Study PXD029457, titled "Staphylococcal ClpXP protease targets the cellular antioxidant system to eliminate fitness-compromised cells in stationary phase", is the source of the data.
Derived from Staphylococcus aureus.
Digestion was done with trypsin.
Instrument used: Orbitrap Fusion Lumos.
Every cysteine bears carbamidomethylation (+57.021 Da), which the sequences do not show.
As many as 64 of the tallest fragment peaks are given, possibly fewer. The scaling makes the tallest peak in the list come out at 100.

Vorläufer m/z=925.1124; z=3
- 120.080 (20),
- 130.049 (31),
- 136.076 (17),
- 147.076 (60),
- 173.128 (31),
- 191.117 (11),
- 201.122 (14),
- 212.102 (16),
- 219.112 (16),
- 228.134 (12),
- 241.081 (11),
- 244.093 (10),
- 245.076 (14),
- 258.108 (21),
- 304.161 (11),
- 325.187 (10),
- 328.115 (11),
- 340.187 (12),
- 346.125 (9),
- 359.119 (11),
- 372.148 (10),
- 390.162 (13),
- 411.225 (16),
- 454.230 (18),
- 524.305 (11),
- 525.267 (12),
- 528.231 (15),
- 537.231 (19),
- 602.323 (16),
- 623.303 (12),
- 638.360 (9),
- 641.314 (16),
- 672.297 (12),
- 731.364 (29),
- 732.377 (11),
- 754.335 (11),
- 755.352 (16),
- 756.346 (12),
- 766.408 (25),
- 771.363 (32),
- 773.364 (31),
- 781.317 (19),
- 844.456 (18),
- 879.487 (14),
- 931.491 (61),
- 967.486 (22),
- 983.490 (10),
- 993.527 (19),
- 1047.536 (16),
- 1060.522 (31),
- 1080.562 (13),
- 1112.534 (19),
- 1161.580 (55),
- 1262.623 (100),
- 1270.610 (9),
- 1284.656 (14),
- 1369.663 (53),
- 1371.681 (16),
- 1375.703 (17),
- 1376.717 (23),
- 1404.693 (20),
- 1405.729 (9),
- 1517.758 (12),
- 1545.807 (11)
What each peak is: y1 +Q (147.076); y4 +GGE (390.162); y5 +F (537.231); b2 +TV (201.122); b7 (773.364); b9 +PI (983.490); b10 +E (1112.534); y1-17 (130.049); y2-18 (258.108); y4-18 (372.148); b5-18 (528.231); b6-18 (641.314); b7-18 (755.352); b7-17 (756.346); a2 (173.128); GGE internal (244.093); INP internal (325.187); DET-18 internal (328.115); PIE internal (340.187); DET internal (346.125); NDE internal (359.119); PIEA internal (411.225); NPIE internal (454.230); PIEAI internal (524.305); imm. F (120.080)
Putative IDs:
1) TVDETINPIEAIQNININDEFGGEQ, probability 0.90
Chemical formula: C118H185N31O46 | Calculated mass: 2772.3090 Da | Intensity explained: 35% | Bond coverage: 7 of 24 | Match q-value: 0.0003 | Neutral mass: 2772.315 Da | Order not fixed by the main ion series: T1-V2, D3-N7, P8-I9, A11-E20, G22-E24
Likely co-fragmented peptide: VNDQTNVPVIFGILTTESIEQAVER [z=3] - y2 (304.161); y5 (602.323); y6 (731.364); b7 (771.363); b9 (967.486); y9 (1060.522); b10 (1080.562); y11 (1262.623); b12 (1284.656); y12 (1375.703); y14 (1545.807)